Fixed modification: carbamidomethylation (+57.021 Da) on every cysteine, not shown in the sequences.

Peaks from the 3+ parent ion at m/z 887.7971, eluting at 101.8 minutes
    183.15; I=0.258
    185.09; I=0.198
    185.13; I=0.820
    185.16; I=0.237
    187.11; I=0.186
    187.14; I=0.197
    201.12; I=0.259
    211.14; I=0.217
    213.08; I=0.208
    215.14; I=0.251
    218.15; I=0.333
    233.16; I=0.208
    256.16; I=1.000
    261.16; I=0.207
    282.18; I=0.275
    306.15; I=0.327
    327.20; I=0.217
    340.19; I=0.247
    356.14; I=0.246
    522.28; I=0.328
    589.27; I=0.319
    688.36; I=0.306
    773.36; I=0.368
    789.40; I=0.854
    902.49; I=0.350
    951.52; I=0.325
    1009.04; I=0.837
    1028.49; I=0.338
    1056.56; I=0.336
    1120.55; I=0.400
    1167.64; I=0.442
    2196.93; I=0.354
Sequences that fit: {"AIAAYEDGLKIDPALAM(ox)LTNGLADAK": "90%"}
PTMs: oxidation on M17; Error: -1.4 ppm; Share of listed intensity explained: 55%; Bonds covered: 8 of 25; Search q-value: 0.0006; Precursor neutral mass: 2660.369 Da; Residues the ladder does not order: A1-I2, Y5-L15, A16-M17, N20-D24, A25-K26
Peak identities: y2 at 218.15, y7 at 688.36, y8 at 789.40, y9 at 902.49, y11 at 1120.55, b2 at 185.13, b3 at 256.16, b4 at 327.20, y2-NH3 at 201.12, y11-CH4SO at 1056.56, int. DP-CO at 185.09, int. LT-CO at 187.14, int. DP at 213.08, int. LT at 215.14, int. PAL at 282.18, int. AAY at 306.15

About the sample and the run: Taxon: Phaeocystis antarctica. Tryptic digests of culture proteins; trap and C18 reverse-phase nano-LC (140 min gradient) on a Q Exactive Orbitrap, data-dependent top-10 MS2, label-free. Proteolytic enzyme: trypsin. Spectrometer: Q Exactive.